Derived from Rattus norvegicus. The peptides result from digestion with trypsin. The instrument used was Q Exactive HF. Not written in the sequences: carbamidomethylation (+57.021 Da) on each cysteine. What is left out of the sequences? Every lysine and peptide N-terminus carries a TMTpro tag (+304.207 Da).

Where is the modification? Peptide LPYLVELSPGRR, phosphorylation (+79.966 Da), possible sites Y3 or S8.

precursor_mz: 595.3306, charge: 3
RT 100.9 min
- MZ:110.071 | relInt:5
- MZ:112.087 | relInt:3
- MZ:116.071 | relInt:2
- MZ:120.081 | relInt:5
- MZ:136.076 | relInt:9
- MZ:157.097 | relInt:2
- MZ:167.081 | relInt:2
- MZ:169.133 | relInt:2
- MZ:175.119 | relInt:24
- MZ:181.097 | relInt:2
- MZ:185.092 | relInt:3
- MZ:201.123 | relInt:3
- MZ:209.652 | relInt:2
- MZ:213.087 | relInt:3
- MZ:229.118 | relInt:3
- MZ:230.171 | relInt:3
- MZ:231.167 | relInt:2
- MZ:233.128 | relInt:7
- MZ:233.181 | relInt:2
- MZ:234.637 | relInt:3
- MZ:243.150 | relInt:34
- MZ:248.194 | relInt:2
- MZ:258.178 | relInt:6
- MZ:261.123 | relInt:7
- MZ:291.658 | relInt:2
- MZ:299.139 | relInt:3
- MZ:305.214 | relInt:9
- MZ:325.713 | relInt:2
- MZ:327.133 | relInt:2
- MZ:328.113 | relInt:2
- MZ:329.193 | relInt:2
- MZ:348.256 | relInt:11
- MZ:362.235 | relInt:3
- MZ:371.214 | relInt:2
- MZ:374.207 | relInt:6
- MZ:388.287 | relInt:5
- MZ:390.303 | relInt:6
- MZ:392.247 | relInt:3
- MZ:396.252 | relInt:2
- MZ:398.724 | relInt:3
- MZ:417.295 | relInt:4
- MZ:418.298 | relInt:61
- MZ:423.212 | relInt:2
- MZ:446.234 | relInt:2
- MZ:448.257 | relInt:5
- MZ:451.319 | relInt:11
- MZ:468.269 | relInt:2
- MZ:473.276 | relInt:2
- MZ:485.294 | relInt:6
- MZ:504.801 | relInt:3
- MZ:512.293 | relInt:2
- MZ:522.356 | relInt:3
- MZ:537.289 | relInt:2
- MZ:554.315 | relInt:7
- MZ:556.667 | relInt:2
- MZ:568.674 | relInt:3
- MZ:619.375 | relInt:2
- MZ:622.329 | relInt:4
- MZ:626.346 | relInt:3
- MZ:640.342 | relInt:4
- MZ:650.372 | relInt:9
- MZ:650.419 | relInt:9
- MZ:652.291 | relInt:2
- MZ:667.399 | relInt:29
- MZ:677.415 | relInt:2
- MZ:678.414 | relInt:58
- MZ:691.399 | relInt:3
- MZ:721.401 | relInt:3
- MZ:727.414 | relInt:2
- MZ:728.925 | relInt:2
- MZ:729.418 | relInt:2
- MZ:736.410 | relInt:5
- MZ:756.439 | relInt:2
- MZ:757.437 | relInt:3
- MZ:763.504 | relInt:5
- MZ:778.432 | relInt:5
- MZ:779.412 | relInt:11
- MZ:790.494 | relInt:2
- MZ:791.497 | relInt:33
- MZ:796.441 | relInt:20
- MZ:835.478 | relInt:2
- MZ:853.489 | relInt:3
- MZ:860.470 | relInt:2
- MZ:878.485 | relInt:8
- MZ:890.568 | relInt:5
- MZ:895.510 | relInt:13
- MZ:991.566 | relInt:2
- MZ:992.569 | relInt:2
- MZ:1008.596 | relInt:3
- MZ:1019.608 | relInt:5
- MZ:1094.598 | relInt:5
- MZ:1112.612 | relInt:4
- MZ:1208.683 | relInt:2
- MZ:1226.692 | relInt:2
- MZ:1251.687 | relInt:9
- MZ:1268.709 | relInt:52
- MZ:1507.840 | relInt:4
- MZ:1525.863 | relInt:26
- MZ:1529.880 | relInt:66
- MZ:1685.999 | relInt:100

The site is S8, and the peptide is written LPYLVELS[+79.9663]PGRR. The modification must be on S8, not on Y3, to fit b3+ at 678.414, b4+ at 791.497 and b5+ at 890.568.

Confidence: 99%
Ions assigned:
- 112.087: immonium R-NH3
- 136.076: immonium Y
- 175.119: y1+
- 201.123: int VE-CO
- 229.118: int VE
- 233.128: int PY-CO
- 234.637: y4-NH3++
- 243.150: y4++
- 261.123: int PY
- 305.214: whole tag
- 371.214: y3-NH3+
- 374.207: int PYL
- 390.303: a1+
- 398.724: y7-H3PO4++
- 418.298: b1+
- 448.257: y8-H3PO4++
- 468.269: y4-NH3+
- 473.276: int PYLV
- 485.294: y4+
- 504.801: y9-H3PO4++
- 554.315: y5-H3PO4+
- 650.419: a3+
- 652.291: y5+
- 667.399: y6-H3PO4+
- 678.414: b3+
- 763.504: a4+
- 791.497: b4+
- 796.441: y7-H3PO4+
- 890.568: b5+
- 895.510: y8-H3PO4+
- 1008.596: y9-H3PO4+
- 1019.608: b6+
- 1268.709: y11-H3PO4+